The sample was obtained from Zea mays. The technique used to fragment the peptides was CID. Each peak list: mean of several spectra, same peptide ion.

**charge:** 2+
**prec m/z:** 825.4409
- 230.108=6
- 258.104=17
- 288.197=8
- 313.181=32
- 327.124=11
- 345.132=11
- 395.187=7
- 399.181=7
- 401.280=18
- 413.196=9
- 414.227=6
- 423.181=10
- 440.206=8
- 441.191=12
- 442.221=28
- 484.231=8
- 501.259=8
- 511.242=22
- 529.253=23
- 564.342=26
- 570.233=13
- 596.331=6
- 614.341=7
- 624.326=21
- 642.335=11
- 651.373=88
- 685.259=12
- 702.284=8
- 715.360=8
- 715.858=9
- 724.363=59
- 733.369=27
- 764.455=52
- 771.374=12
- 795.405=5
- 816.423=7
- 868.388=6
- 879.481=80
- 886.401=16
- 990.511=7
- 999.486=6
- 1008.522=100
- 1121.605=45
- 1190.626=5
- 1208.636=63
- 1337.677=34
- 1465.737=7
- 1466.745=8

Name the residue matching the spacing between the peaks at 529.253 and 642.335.
Subtraction gives 113.082, which matches the residue mass of leucine or isoleucine (L/I) (113.084).

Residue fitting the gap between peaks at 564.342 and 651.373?
It works out to 87.031, which fits serine (S) (residue mass 87.032).

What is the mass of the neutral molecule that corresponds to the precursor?
By the relation M = (m/z − 1.00728) × 2, M is 1648.867 Da.

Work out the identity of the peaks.
y2+ +LR 288.197; y3+ +L 401.280; y4+ +Y 564.342; y5+ +S 651.373; y6+ +I 764.455; y7+ +D 879.481; y8+ +E 1008.522; y9+ +L 1121.605; y10+ +S 1208.636; y11+ +E 1337.677; y12+ +Q 1465.737; y12++ 733.369; b3+ +AIQ 313.181; b4+ +E 442.221; b5+ +S 529.253; b6+ +L 642.335; b7+ +E 771.374; b8+ +D 886.401; b9+ +I 999.486; y8-H2O+ 990.511; y10-H2O+ 1190.626; y12-H2O++ 724.363; b5-H2O+ 511.242; b6-H2O+ 624.326; b8-H2O+ 868.388; a4+ 414.227; a5+ 501.259; a6+ 614.341; precursor-H2O++ 816.423; int. QE-CO 230.108; int. QE 258.104; int. QES-H2O 327.124; int. QES 345.132; y12+ isotope 1466.745

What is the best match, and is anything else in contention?
AIQESLEDISYLLR (secure, 99%)

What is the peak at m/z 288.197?
m/z 288.197 is y2+: the last 2 residues (LR), charge 1+.

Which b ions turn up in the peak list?
b3, b4, b5, b6, b7, b8 and b9.

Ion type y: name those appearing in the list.
y2, y3, y4, y5, y6, y7, y8, y9, y10, y11 and y12.

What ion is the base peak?
The identity of the m/z 1008.522 peak is y8+: the last 8 residues (EDISYLLR), charge 1+.